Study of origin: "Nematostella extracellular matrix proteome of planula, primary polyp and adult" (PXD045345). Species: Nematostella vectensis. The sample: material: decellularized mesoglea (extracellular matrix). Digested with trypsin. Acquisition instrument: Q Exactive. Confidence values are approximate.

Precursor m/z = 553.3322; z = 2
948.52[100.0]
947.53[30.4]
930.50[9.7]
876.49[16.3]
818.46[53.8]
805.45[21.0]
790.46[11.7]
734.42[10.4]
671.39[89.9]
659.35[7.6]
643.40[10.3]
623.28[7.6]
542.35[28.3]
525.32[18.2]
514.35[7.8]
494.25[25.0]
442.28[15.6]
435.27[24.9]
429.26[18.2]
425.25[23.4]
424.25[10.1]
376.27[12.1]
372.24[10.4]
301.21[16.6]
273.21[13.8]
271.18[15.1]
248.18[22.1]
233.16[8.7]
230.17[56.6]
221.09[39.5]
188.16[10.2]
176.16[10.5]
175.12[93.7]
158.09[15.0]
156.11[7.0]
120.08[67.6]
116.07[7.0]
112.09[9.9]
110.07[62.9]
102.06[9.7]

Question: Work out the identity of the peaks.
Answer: 175.12: y1, 671.39: b5, 120.08: imm F, 230.17: whole tag, 818.46: b6, 542.35: b4, 435.27: y3, 805.45: y7, 429.26: b3, 301.21: b1, 271.18: y2-NH3, 158.09: y1-NH3, 273.21: a1, 790.46: a6, 734.42: y6, 372.24: b2, 643.40: a5, 112.09: imm R-NH3, 102.06: imm E, 514.35: a4

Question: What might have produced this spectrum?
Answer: (tmt)-AAGLEFIR (99%)